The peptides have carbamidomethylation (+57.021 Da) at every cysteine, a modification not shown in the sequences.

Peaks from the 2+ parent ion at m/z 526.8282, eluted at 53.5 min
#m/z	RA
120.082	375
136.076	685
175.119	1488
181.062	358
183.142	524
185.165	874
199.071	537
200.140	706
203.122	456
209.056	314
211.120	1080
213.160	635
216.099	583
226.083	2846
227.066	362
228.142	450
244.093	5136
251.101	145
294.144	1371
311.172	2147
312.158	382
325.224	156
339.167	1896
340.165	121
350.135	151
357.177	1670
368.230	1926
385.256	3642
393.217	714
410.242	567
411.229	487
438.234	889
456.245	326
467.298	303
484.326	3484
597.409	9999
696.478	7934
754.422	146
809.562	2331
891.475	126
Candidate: ENIVLVPIR, secure
Mods: none | Chemical formula: C48H85N13O13 | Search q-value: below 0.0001 | Protein: DUF1134 domain-containing protein (BruAb1_1583, Q57BS6)
Peak labels: 175.119 y1; 385.256 y3; 484.326 y4; 597.409 y5; 696.478 y6; 809.562 y7; 244.093 b2; 357.177 b3; 456.245 b4; 368.230 y3-NH3; 467.298 y4-NH3; 226.083 b2-H2O; 227.066 b2-NH3; 339.167 b3-H2O; 438.234 b4-H2O; 216.099 a2; 185.165 int(IV-CO); 213.160 int(IV)

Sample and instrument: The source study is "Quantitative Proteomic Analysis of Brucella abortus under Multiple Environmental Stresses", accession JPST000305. The sample analysed here came from Brucella abortus. Sample details: strain: 104-M; material: cells. Proteins were digested with trypsin. Measurements were performed with Q Exactive as the instrument.